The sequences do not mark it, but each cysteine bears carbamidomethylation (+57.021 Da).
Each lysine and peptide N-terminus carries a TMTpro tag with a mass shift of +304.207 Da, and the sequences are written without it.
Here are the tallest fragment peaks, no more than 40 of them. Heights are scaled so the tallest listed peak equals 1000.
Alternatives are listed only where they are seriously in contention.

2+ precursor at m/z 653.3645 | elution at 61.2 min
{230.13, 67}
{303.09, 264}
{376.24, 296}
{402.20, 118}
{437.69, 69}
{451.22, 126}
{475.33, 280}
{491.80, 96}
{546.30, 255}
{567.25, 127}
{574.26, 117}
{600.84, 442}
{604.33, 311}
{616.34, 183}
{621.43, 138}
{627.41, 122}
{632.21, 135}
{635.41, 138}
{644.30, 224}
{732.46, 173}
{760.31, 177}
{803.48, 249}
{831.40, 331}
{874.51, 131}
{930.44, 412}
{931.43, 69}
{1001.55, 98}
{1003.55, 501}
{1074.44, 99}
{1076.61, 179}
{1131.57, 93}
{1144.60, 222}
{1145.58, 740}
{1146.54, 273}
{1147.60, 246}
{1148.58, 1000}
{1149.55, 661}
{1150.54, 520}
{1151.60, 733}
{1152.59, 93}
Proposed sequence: AVAWAAEAGR
Reliability: 0.99
Theoretical neutral mass: 1304.7162 Da
Error: -1.3 ppm
Share of listed intensity explained: 35%
Source protein: Uncharacterized protein (KY5_4965, A0A291QEV2)
Neutral mass: 1304.714 Da
Fragment assignments:
- 303.09: y3
- 574.26: y6
- 760.31: y7
- 831.40: y8
- 930.44: y9
- 376.24: b1
- 475.33: b2
- 546.30: b3
- 732.46: b4
- 803.48: b5
- 874.51: b6
- 1003.55: b7
- 1074.44: b8
- 1131.57: b9
- 644.30: p-H2O^2
- 931.43: y9 13C

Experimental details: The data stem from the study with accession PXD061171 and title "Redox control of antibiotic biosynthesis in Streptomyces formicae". The sample derives from Streptomyces formicae. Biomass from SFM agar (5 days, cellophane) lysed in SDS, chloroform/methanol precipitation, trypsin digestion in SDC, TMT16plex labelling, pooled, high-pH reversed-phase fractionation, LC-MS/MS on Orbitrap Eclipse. Sample details: material: whole-cell biomass; medium: SFM agar; time: 5 days growth. The enzyme used for digestion was trypsin. These are CID spectra acquired on Orbitrap Eclipse. Fragment tolerance: 0.5 m/z.